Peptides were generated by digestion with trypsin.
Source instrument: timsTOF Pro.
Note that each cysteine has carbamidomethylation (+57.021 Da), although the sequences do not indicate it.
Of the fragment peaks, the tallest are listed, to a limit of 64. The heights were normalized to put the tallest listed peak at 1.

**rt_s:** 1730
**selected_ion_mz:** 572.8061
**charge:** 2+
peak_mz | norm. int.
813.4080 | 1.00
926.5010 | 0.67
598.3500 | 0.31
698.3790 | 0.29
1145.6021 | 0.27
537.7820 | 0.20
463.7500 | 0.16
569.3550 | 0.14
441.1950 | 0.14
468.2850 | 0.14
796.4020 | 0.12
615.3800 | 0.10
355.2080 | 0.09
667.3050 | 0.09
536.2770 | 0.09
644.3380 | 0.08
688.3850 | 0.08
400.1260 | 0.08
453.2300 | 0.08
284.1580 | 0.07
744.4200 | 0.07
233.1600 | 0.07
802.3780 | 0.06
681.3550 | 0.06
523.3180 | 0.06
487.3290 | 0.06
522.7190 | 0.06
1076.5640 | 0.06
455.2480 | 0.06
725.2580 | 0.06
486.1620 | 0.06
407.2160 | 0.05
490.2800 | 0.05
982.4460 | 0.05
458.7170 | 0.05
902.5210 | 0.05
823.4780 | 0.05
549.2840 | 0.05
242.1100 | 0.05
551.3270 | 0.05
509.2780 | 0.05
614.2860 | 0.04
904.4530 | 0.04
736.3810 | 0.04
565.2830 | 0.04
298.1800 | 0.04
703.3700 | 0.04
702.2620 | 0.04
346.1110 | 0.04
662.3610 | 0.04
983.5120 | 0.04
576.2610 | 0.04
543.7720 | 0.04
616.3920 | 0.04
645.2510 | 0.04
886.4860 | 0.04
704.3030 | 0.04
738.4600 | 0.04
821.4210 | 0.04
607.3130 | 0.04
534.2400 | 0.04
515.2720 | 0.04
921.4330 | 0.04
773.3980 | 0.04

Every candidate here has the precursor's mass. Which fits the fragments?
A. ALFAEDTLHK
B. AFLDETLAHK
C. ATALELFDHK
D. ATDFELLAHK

Choose B, AFLDETLAHK. The matched b and y ions number 2 for A, 8 for B, 0 for C and 2 for D.

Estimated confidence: very strong, 99%
Peak assignments:
| m/z | ion |
|---|---|
| 355.2080 | y3 |
| 468.2850 | y4 |
| 698.3790 | y6 |
| 813.4080 | y7 |
| 407.2160 | y7^2 |
| 926.5010 | y8 |
| 463.7500 | y8^2 |
| 576.2610 | b5 |
| 551.3270 | y5-H2O |
| 681.3550 | y6-NH3 |